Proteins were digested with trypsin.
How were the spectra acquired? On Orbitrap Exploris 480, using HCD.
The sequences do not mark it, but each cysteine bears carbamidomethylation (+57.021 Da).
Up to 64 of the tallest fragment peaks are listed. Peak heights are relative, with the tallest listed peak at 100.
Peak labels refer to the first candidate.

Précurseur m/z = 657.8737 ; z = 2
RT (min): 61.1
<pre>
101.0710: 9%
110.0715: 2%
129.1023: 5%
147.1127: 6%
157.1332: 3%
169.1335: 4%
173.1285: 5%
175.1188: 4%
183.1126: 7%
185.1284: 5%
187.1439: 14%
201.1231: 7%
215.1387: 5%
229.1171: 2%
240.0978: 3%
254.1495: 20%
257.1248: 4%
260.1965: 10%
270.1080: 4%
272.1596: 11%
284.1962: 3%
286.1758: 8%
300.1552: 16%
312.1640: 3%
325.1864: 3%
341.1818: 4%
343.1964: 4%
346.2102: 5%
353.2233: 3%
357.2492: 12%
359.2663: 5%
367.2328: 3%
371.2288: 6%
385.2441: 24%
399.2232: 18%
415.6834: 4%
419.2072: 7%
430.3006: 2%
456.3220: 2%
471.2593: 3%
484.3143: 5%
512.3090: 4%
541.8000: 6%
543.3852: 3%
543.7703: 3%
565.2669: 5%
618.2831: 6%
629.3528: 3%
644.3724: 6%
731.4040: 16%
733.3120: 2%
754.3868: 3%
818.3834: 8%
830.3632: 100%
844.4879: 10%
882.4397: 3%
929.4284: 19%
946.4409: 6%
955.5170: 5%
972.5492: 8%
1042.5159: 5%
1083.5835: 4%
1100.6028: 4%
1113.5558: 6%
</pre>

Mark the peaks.
147.11: y1; 346.21: y3; 644.37: y6; 731.40: y7; 844.49: y8; 972.55: y9; 1100.60: y10; 215.14: b2; 343.20: b3; 471.26: b4; 129.10: y1-H2O; 955.52: y9-NH3; 1083.58: y10-NH3; 541.80: y10-H2O 2+; 325.19: b3-H2O; 187.14: a2; 101.07: imm(Q)

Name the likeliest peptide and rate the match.
TLQQLSGQIAQK (99%)
Apparently also in the isolation window: VTALVPDEEGGAR [z=2] - 175.12: y1; 201.12: b2; 272.16: b3; 385.24: b4; 484.31: b5; 618.28: y6; 733.31: y7; 830.36: y8; 929.43: y9; 1042.52: y10; 1113.56: y11